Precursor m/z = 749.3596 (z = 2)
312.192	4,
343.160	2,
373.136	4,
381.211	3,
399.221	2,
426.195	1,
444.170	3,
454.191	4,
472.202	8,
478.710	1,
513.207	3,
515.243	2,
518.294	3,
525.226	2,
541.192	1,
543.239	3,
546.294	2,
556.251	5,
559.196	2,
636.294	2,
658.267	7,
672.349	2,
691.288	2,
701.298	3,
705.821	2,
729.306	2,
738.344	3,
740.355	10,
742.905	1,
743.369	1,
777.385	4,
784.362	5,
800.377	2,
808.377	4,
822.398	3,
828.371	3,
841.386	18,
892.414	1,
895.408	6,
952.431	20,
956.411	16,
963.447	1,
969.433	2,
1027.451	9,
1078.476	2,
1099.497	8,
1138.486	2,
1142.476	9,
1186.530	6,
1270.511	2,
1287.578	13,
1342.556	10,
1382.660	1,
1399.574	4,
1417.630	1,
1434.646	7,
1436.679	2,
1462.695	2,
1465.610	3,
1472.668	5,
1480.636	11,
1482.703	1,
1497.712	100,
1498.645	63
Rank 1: PLTSFGSATSSEGTR
Confidence in the match: 99%
Cleavages seen: 7 of 14; Observed mass: 1496.705 Da; Order not fixed by the main ion series: P1-L2, A8-T9, S10-R15
Labelled peaks: 312.192 (b_3+), 381.211 (b_4-H2O+), 399.221 (b_4+), 518.294 (a_5+), 546.294 (b_5+), 636.294 (y_6+), 740.355 (precursor-H2O++), 743.369 (b_8-H2O+), 808.377 (y_8+), 895.408 (y_9+), 952.431 (y_10+), 1099.497 (y_11+), 1186.530 (y_12+), 1287.578 (y_13+), 1382.660 (y_14-H2O+), 1497.712 (precursor+)

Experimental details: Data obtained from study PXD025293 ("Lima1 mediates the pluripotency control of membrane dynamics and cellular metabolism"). Organism(s): Mus musculus. Sample details: treatment: proximity-dependent biotinylation of Lima1 interactors; extract: anti-biotin antibody enrichment of biotinylated peptides. Peptides were generated by digestion with trypsin. The peptides were measured on timsTOF Pro. Fragment peaks have been charge-reduced to 1+ wherever their charge could be determined.